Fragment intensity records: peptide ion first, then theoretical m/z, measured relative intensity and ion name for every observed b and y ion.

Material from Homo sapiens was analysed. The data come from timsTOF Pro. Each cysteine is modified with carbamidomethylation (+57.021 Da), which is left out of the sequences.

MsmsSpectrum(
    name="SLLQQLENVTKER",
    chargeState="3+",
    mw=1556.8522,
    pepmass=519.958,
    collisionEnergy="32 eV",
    peakList=[(533.30, 75, "y4"), (558.80, 100, "y9²⁺"), (570.32, 61, "b5"), (632.37, 79, "y5"), (735.92, 8, "y12²⁺"), (746.42, 82, "y6"), (875.46, 45, "y7"), (988.54, 65, "y8"), (1116.60, 90, "y9"), (1470.83, 9, "y12")]
)

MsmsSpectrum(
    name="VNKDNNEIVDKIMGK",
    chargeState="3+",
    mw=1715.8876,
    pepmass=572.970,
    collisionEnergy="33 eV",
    peakList=[(288.68, 100, "y5²⁺"), (335.17, 55, "y3"), (576.35, 67, "y5"), (691.38, 55, "y6"), (752.40, 73, "y13²⁺"), (790.45, 45, "y7"), (814.37, 41, "b7"), (1032.58, 36, "y9"), (1375.69, 31, "y12")]
)

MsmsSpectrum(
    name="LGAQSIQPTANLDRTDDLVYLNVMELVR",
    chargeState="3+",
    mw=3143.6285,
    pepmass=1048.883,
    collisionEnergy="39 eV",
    peakList=[(274.19, 60, "y2"), (370.21, 72, "b4"), (457.24, 19, "b5"), (516.31, 27, "y4"), (570.32, 100, "b6"), (647.35, 71, "y5"), (698.38, 95, "b7"), (860.47, 74, "y7"), (955.48, 85, "b18²⁺"), (967.52, 19, "b10"), (973.55, 85, "y8"), (976.00, 84, "y16²⁺"), (1005.02, 43, "b19²⁺"), (1086.55, 80, "b20²⁺"), (1089.56, 47, "y18²⁺"), (1136.61, 45, "y9"), (1143.09, 50, "b21²⁺"), (1200.11, 52, "b22²⁺"), (1224.13, 42, "y21²⁺"), (1235.68, 31, "y10"), (1288.16, 59, "y22²⁺"), (1344.70, 40, "y23²⁺"), (1388.22, 50, "y24²⁺")]
)

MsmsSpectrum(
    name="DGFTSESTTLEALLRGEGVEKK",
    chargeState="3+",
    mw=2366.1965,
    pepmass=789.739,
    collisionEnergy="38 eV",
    peakList=[(275.21, 80, "y2"), (320.12, 69, "b3"), (421.17, 51, "b4"), (508.20, 90, "b5"), (637.25, 70, "b6"), (721.42, 51, "y13²⁺"), (771.95, 85, "y14²⁺"), (822.47, 69, "y15²⁺"), (865.99, 65, "y16²⁺"), (902.51, 47, "y8"), (930.51, 19, "y17²⁺"), (974.02, 76, "y18²⁺"), (1024.55, 64, "y19²⁺"), (1098.08, 73, "y20²⁺"), (1111.05, 100, "b21²⁺"), (1441.84, 8, "y13")]
)